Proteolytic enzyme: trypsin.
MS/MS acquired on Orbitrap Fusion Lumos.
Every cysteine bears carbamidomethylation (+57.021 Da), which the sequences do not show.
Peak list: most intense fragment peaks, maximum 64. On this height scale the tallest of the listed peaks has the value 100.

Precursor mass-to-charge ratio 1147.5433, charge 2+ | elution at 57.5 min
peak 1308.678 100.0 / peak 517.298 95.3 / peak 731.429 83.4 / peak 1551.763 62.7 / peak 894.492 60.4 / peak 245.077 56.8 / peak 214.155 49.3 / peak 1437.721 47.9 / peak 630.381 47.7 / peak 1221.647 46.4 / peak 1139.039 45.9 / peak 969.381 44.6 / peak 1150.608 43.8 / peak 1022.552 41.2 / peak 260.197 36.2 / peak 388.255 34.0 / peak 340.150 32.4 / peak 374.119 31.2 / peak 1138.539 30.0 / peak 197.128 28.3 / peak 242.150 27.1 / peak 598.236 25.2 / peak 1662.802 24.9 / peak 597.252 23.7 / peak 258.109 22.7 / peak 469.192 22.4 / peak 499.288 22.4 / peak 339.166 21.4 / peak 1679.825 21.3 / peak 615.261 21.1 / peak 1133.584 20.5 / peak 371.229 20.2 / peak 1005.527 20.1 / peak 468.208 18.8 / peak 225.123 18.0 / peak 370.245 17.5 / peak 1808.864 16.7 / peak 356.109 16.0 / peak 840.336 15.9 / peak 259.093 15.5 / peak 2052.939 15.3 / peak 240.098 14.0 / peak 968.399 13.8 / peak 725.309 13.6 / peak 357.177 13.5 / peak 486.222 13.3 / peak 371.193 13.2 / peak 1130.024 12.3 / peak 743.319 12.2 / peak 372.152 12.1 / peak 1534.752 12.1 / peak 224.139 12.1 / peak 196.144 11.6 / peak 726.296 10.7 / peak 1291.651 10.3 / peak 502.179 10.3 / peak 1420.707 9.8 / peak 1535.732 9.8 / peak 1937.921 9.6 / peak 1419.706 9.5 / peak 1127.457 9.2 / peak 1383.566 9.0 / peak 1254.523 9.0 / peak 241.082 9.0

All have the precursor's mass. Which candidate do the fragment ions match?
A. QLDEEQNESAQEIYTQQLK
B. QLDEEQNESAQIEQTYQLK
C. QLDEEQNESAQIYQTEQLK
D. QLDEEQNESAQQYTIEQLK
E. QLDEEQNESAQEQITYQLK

Answer: D

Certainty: 0.99
Fragment ions: 260.197 [y2], 388.255 [y3], 517.298 [y4], 630.381 [y5], 731.429 [y6], 894.492 [y7], 1022.552 [y8], 1150.608 [y9], 1221.647 [y10], 1308.678 [y11], 1437.721 [y12], 1551.763 [y13], 1679.825 [y14], 1808.864 [y15], 1937.921 [y16], 2052.939 [y17], 242.150 [b2], 357.177 [b3], 486.222 [b4], 615.261 [b5], 743.319 [b6], 370.245 [y3-H2O], 371.229 [y3-NH3], 499.288 [y4-H2O], 1005.527 [y8-NH3], 1133.584 [y9-NH3], 1291.651 [y11-NH3], 1419.706 [y12-H2O], 1420.707 [y12-NH3], 1662.802 [y14-NH3], 224.139 [b2-H2O], 225.123 [b2-NH3], 339.166 [b3-H2O], 340.150 [b3-NH3], 468.208 [b4-H2O], 469.192 [b4-NH3], 597.252 [b5-H2O], 598.236 [b5-NH3], 725.309 [b6-H2O], 726.296 [b6-NH3], 840.336 [b7-NH3], 968.399 [b8-H2O], 969.381 [b8-NH3], 1127.457 [b10-NH3], 1254.523 [b11-H2O], 1383.566 [b12-NH3], 214.155 [a2], 1138.539 [prec-H2O^2+], 1139.039 [prec-NH3^2+], 240.098 [EQ-H2O internal], 241.082 [EE-H2O internal], 245.077 [DE internal], 258.109 [EQ internal], 259.093 [EE internal], 356.109 [DEE-H2O internal], 371.193 [IEQ internal], 372.152 [EQN internal], 374.119 [DEE internal], 502.179 [DEEQ internal]